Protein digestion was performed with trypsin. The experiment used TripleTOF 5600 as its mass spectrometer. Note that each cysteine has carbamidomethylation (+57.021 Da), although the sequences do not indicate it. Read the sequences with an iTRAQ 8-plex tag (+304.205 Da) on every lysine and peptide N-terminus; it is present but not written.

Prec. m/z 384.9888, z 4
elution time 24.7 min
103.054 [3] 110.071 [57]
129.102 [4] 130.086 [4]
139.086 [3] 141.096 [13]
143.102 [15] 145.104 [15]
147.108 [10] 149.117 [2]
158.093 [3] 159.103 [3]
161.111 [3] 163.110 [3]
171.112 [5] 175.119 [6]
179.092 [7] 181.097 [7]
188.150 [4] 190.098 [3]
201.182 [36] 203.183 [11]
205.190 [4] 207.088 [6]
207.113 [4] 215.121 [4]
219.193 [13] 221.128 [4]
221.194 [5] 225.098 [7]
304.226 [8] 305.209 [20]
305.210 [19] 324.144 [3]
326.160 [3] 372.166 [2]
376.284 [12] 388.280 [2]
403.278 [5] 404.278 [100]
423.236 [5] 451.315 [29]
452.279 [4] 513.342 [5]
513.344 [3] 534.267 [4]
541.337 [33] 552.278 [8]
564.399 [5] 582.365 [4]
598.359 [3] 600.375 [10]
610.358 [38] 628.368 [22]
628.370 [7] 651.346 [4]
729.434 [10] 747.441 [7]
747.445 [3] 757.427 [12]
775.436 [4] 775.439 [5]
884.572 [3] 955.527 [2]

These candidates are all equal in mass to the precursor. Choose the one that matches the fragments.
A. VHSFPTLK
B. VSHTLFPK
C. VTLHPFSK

It is A, VHSFPTLK. Count the b and y ions that match: 6 for A, 4 for B and 2 for C.

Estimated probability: 0.99
Marked peaks:
y1+ +K	451.315
y2+ +L	564.399
b1+ +V	404.278
b2+ +H	541.337
b3+ +S	628.370
b4+ +F	775.439
b3-H2O+	610.358
b4-H2O+	757.427
b6-H2O+	955.527
a1+	376.284
a2+	513.344
a3+	600.375
a4+	747.441
internal HS-H2O	207.088
internal HS	225.098
internal HSF	372.166
imm(H)	110.071
intact tag	305.210